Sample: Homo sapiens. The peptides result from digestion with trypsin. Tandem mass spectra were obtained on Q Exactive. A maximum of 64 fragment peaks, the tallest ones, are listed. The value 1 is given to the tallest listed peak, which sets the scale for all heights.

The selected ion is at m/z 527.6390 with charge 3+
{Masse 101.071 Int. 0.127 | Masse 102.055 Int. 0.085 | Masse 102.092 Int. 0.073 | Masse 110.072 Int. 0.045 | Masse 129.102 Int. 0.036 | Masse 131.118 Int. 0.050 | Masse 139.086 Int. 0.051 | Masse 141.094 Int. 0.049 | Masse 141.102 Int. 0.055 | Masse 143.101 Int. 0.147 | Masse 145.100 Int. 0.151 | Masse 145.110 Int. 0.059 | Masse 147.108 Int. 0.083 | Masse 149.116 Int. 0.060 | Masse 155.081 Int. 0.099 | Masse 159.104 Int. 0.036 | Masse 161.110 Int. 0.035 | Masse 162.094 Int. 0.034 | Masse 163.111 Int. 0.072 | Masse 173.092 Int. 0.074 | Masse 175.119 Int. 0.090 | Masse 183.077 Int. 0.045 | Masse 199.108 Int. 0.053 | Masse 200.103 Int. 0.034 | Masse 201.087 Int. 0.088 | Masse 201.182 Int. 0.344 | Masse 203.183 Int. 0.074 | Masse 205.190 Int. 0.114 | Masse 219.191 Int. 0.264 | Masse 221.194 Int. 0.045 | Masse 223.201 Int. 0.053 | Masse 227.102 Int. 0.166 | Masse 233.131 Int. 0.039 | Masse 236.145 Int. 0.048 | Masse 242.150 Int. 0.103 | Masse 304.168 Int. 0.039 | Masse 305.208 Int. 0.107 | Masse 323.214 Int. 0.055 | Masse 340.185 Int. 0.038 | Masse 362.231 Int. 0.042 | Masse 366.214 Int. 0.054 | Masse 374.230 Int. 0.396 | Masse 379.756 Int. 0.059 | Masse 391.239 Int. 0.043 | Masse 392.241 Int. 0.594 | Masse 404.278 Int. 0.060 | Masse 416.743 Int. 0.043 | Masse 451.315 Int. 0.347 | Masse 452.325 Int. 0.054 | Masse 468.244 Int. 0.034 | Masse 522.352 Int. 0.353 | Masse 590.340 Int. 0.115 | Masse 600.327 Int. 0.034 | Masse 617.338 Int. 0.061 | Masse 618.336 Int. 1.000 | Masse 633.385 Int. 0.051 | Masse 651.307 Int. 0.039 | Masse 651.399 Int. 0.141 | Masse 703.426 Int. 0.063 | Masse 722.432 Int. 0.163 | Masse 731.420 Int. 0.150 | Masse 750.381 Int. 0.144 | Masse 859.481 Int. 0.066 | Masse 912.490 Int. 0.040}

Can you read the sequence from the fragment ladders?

Given a precursor m/z of 527.6390 and a charge of 3+, the neutral mass equals 1579.895 Da.

y ions in order from the C-terminus, measured from water plus a proton (19.018):
y1 451.315: +432.297 = K(+304.21)
y2 522.352: +71.037 = A
y3 651.399: +129.047 = E
y4 722.432: +71.033 = A
Mass difference, last y ion to MH+: 858.47 = a gap (residues unknown)

b ladder, starting at 1.007 for a proton, read from the N-terminus:
b1 392.241: +391.234 = S with the terminal +304.21
b3 618.336: +226.095 = a gap (could be E + P, in either order)
b4 731.420: +113.084 = L/I
b5 859.481: +128.061 = Q

These steps get as far as [iTRAQ8plex]-S<226.095>LQAEAK[iTRAQ8plex], leaving the gaps open. Any L could be I.

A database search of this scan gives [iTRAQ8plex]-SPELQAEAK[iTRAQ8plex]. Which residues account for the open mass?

The gap of 226.095 is PE, calculated 226.095.
Peptide mass: 1579.903 Da (calculated).

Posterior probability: 0.99
Assigned peaks: b3 = 618.336, b1 = 392.241, y2 = 522.352, y1 = 451.315, int PE = 227.102, y4 = 722.432, b4 = 731.420, y3 = 651.399, imm Q = 101.071, a3 = 590.340, int LQ = 242.150, int AE = 201.087, imm E = 102.055, int AE-28 = 173.092, b5 = 859.481, a4 = 703.426, int PE-28 = 199.108, y3-18 = 633.385, int AE-18 = 183.077, y5-18^2 = 416.743, int PEL = 340.185, b3-18 = 600.327, int PELQ = 468.244, int QA = 200.103